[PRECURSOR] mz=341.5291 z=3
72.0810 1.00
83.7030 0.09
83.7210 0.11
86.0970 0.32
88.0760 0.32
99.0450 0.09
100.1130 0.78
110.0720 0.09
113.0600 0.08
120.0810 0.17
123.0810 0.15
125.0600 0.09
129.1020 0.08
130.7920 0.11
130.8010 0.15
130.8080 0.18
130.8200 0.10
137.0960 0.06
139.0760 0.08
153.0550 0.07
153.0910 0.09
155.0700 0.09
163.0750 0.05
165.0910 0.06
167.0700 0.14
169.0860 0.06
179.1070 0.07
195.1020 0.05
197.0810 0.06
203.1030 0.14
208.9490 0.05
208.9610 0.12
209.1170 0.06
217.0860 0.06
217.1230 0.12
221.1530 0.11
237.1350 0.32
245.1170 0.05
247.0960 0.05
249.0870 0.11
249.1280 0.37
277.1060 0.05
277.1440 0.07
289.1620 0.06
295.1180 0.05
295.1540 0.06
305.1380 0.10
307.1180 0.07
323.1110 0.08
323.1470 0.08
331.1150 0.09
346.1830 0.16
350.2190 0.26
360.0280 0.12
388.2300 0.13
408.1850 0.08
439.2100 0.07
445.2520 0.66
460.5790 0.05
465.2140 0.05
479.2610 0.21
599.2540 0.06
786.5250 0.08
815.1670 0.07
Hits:
1) VHIEVGNRV 0.99
Mods: none
Monoisotopic mass: 1021.5669 Da
Precursor error: -1.4 ppm
Explained intensity: 33%
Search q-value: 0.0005
Source protein: TATA-binding protein-associated factor 172 (BTAF1, O14981)
Protein positions: 788-796
Protein's organism: Homo sapiens
Observed mass: 1021.565 Da
Peak assignments: 388.2300 y3; 445.2520 y4; 237.1350 b2; 350.2190 b3; 479.2610 b4; 72.0810 imm(V); 86.0970 imm(L/I); 110.0720 imm(H)

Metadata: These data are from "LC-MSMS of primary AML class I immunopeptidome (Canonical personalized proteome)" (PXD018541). Organism of origin: Homo sapiens. Conditions of this sample: material: leukemic blasts; clinical group: acute myeloid leukemia; extract: MHC class I peptides. Which protease was used? None; the peptides were measured undigested. The spectra were recorded on Q Exactive HF.